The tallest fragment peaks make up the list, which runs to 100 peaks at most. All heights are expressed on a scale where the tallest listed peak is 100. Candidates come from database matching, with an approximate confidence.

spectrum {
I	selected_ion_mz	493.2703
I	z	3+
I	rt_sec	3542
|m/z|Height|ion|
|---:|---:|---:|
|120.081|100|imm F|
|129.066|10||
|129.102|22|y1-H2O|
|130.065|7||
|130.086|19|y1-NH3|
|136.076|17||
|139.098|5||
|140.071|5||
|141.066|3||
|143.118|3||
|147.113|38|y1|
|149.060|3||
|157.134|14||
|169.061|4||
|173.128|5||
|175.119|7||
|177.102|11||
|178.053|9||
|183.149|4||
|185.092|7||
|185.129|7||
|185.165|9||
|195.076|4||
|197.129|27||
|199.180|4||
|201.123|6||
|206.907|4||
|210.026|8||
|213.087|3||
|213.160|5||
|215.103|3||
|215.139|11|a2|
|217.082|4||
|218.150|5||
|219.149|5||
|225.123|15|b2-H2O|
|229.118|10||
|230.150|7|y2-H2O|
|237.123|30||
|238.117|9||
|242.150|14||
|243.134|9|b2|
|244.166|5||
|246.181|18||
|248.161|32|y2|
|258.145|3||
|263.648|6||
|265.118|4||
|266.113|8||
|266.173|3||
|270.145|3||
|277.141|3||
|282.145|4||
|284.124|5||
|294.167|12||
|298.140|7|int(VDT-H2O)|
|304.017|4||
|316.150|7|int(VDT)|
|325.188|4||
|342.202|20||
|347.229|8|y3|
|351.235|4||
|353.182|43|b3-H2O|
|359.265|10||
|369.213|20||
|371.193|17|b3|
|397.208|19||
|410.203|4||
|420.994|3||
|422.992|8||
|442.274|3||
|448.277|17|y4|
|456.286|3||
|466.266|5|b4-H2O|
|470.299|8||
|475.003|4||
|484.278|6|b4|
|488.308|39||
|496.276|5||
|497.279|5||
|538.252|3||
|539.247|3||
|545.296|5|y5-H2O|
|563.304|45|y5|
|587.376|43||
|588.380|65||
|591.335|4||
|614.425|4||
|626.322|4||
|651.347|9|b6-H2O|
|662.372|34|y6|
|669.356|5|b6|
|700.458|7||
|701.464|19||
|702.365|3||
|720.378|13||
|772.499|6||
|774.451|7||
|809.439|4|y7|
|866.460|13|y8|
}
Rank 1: ELQLQGFVDTVTK
ID confidence: 99%
PTMs: none
Elemental formula: C66H108N16O22
Calculated monoisotopic mass: 1476.7824 Da
Explained intensity: 41%
Protein: Inactive protein-arginine deiminase type-6 (PADI6, Q6TGC4)
Organism: Homo sapiens
Precursor neutral mass: 1476.789 Da

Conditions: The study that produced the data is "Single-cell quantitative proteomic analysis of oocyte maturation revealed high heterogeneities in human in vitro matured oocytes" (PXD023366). The material is from Homo sapiens. Conditions of this sample: material: oocyte (single cell); time: germinal vesicle stage; treatment: none (immature). Digestion of the proteins employed trypsin. The mass spectrometer used was Q Exactive HF, with HCD as the fragmentation method.